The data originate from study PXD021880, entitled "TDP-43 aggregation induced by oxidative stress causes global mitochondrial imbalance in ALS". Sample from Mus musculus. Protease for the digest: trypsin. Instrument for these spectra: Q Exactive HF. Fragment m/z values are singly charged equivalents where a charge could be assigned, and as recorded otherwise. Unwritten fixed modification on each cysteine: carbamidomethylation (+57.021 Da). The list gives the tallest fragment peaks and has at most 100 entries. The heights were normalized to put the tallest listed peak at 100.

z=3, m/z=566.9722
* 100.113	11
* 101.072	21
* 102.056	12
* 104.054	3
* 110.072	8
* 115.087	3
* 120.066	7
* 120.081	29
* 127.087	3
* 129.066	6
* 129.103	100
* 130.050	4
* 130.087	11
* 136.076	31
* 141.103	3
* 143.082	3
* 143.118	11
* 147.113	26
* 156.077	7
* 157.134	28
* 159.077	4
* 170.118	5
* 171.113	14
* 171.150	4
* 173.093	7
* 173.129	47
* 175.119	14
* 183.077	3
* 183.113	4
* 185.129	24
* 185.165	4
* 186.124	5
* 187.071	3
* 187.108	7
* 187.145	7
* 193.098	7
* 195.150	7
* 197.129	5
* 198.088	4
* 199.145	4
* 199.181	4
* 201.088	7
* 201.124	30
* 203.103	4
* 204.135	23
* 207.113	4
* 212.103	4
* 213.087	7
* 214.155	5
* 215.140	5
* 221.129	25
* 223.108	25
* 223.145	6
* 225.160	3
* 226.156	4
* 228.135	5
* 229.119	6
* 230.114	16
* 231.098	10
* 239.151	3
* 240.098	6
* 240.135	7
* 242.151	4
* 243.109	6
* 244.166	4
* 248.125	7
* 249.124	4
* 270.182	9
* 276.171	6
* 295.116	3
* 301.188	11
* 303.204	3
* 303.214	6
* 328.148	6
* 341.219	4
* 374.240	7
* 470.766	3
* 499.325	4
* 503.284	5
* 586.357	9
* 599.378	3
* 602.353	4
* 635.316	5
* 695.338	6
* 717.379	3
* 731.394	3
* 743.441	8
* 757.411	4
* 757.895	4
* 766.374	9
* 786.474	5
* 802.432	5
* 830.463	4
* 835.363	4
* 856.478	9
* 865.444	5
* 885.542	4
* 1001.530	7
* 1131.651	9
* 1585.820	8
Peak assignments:
m/z 147.11: y1
m/z 204.14: y2
m/z 374.24: y4
m/z 503.28: y5
m/z 602.35: y6
m/z 731.39: y7
m/z 802.43: y8
m/z 1001.53: y10
m/z 757.90: y14^2+
m/z 1585.82: y15
m/z 185.13: b2
m/z 129.10: y1-H2O
m/z 130.09: y1-NH3
m/z 186.12: y2-H2O
m/z 187.11: y2-NH3
m/z 157.13: a2
m/z 101.07: immonium Q
m/z 102.06: immonium E
Rank 1: IAEQQKAQAEVEGLGK (prob. 0.99)
Molecular formula: C72H123N21O26; Matched intensity: 32%; Bond coverage: 10 of 15; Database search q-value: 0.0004; Organism: Mus musculus; Order taken from the database: E3-K6, A7-Q8, G13-L14